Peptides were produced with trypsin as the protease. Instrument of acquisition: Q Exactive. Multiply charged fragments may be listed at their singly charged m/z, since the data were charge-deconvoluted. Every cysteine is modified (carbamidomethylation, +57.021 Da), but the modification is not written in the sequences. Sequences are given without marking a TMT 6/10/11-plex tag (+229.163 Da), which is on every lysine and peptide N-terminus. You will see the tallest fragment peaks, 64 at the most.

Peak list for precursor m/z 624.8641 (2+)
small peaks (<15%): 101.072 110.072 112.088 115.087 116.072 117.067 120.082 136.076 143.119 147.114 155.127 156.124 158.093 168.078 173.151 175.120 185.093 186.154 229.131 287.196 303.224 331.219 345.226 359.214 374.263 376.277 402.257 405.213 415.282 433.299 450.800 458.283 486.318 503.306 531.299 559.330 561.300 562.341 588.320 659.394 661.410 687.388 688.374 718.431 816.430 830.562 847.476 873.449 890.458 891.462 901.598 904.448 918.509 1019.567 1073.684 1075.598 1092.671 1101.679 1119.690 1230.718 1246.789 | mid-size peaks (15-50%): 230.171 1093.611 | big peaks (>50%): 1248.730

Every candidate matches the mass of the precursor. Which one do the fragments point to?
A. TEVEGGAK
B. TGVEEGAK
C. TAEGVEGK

Answer C: TAEGVEGK.

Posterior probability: 99%
Fragment assignments: cleaved tag = 230.171 | a1 = 303.224 | b1 = 331.219 | a2 = 374.263 | y1 = 376.277 | b2 = 402.257 | y2 = 433.299 | a3 = 503.306 | b3 = 531.299 | y3 = 562.341 | b4 = 588.320 | a5 = 659.394 | y4 = 661.410 | b5 = 687.388 | y5 = 718.431 | b6 = 816.430 | y6 = 847.476 | b7 = 873.449 | y7 = 918.509 | parent = 1248.730